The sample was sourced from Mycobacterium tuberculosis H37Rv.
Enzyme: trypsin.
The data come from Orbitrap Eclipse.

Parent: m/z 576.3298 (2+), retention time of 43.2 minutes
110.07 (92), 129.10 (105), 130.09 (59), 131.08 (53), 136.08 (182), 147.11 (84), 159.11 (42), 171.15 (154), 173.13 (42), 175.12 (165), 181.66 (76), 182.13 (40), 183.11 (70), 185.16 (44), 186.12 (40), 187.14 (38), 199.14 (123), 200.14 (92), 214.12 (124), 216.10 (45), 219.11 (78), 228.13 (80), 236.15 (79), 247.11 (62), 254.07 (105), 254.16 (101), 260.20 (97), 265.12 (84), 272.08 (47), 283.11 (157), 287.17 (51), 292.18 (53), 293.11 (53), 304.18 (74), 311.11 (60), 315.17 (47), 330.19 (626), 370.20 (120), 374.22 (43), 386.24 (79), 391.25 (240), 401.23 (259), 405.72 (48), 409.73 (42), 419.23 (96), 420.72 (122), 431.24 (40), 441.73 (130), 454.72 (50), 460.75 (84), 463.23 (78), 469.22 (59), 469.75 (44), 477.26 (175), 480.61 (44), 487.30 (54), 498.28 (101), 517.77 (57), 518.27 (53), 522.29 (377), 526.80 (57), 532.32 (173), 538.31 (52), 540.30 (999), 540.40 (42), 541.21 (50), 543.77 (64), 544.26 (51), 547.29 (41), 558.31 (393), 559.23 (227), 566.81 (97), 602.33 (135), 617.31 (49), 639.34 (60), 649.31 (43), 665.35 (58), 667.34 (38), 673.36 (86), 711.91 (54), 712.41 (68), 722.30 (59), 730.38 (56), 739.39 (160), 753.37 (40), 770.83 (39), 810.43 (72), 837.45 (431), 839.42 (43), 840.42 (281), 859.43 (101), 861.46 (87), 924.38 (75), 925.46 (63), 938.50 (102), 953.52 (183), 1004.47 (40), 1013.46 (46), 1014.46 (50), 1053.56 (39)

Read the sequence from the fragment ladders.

The 2+ precursor at m/z 576.3298 corresponds to a neutral mass of 1150.645 Da.

y-ion series, C-terminus onward, starting at 19.018 (water plus a proton):
y1 175.12: +156.10 = R
y3 374.22: +199.10 = perhaps A + Q (order unknown)
y4 487.30: +113.08 = L/I
y5 602.33: +115.03 = D
y6 739.39: +137.06 = H
y7 840.42: +101.03 = T
y8 953.52: +113.10 = L/I
Last y ion to whole peptide (MH+): 198.13 = maybe V + V

Together the steps give <gap 198.13>LTHDL<gap 199.10>R, with each open stretch written as its mass. Each L may be isoleucine.

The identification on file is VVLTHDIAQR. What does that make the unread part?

- VV: calculated 198.137, observed 198.13
- AQ: calculated 199.096, observed 199.10
Whole peptide: calculated 1150.646 Da, measured 1150.645.

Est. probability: 99%
Explained peaks: 110.07: H immonium; 171.15: a(2); 175.12: y(1); 199.14: b(2); 370.20: y(6)^2+; 374.22: y(3); 420.72: y(7)^2+; 477.26: y(8)^2+; 487.30: y(4); 526.80: y(9)^2+; 602.33: y(5); 739.39: y(6); 840.42: y(7); 953.52: y(8)